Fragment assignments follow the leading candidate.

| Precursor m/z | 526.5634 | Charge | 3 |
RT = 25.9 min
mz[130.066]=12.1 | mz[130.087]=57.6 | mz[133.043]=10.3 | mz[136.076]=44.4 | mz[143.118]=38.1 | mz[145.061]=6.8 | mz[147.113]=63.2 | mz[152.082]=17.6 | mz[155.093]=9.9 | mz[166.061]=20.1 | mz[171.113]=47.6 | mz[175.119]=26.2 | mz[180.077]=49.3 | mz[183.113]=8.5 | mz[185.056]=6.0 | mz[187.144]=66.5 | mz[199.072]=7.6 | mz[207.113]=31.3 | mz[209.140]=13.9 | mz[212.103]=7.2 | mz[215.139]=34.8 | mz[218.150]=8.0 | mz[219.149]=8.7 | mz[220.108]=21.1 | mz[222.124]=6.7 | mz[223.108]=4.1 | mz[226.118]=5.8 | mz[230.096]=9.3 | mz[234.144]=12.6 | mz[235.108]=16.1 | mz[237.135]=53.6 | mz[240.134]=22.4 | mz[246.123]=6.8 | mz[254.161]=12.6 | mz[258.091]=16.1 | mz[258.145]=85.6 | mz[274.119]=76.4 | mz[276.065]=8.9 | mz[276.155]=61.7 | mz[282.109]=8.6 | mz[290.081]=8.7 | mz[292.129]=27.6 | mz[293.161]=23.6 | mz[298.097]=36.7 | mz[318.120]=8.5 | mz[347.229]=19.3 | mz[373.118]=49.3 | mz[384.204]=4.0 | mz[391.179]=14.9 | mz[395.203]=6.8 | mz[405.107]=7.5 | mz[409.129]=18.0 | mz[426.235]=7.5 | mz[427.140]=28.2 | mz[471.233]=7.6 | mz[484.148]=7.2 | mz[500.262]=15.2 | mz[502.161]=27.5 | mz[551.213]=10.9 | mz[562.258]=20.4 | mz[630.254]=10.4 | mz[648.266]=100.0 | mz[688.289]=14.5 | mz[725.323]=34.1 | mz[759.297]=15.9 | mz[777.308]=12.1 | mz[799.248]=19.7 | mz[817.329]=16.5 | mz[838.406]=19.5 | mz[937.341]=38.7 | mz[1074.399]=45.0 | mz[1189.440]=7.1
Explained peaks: 130.066 (y2-NH3^2) | 130.087 (y1-NH3) | 133.043 (imm. C(cam)) | 143.118 (a2) | 147.113 (y1) | 171.113 (b2) | 240.134 (b3-H2O) | 258.145 (b3) | 274.119 (int(GSF-H2O)) | 276.155 (y2) | 292.129 (int(GSF)) | 373.118 (int(PC(cam)D)) | 384.204 (int(FVH)) | 391.179 (y3) | 405.107 (int(C(cam)DE)) | 409.129 (int(HC(cam)E-H2O)) | 427.140 (int(HC(cam)E)) | 471.233 (int(SFVH)) | 502.161 (int(EPC(cam)D)) | 551.213 (y4) | 630.254 (y5-H2O) | 648.266 (y5) | 759.297 (y6-H2O) | 777.308 (y6) | 937.341 (y7) | 1074.399 (y8)
Possible sequences:
#1 LGSFVHC(cam)EPC(cam)DEK	99%
Molecular formula: C66H100N18O23S2; Theoretical neutral mass: 1576.6650 Da; Mass error: +2.1 ppm; Explained intensity: 52%; Bonds covered: 10 of 12; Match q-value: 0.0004; Source protein: Insulin-like growth factor-binding protein 5 (IGFBP5, F7ALY5); Neutral mass: 1576.668 Da; Specificity: one end was not made by the enzyme

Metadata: organism=Equus caballus. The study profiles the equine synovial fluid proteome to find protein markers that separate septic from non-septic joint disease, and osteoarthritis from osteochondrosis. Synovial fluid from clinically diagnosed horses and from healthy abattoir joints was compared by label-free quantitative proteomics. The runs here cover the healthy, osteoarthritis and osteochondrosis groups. Experimental condition: material: synovial fluid; health: osteochondrosis; extract: ProteoMiner low-abundance protein enrichment, on-bead tryptic digest. The digest was prepared with trypsin. MS/MS acquired on Q Exactive.